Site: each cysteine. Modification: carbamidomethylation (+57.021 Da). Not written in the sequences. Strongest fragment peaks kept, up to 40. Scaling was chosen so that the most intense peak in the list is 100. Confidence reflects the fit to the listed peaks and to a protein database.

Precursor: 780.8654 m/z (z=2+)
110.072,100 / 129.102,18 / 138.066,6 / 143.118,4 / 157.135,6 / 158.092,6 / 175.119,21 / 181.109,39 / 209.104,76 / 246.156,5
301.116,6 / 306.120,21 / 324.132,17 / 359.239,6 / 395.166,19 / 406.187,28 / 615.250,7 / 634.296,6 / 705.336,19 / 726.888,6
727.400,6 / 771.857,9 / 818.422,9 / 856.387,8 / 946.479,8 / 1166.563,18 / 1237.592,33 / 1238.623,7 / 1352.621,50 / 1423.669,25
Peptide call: HADAGYQIALDCAR
Match probability: 99%
Modifications: only the fixed ones
Formula: C65H101N21O22S
Precursor error: +0.8 ppm
Bond coverage: 11 of 13
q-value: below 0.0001
Organism: Paracoccus denitrificans
Neutral mass: 1559.716 Da
Peak labels:
175.119,y1+
246.156,y2+
406.187,y3+
634.296,y5+
705.336,y6+
818.422,y7+
946.479,y8+
1166.563,y10+
1237.592,y11+
1352.621,y12+
1423.669,y13+
209.104,b2+
324.132,b3+
395.166,b4+
615.250,b6+
856.387,b8+
158.092,y1-NH3+
306.120,b3-H2O+
181.109,a2+
771.857,precursor-H2O++
110.072,Imm-H

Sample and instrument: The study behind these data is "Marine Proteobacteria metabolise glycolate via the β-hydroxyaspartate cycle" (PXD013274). The sample was prepared from Paracoccus denitrificans PD1222. Sample conditions: strain: PD1222; material: cells; time: mid-exponential phase; extract: SDS lysate, tryptic peptides (SP3). The sample was digested using trypsin. Instrument for these spectra: Q Exactive.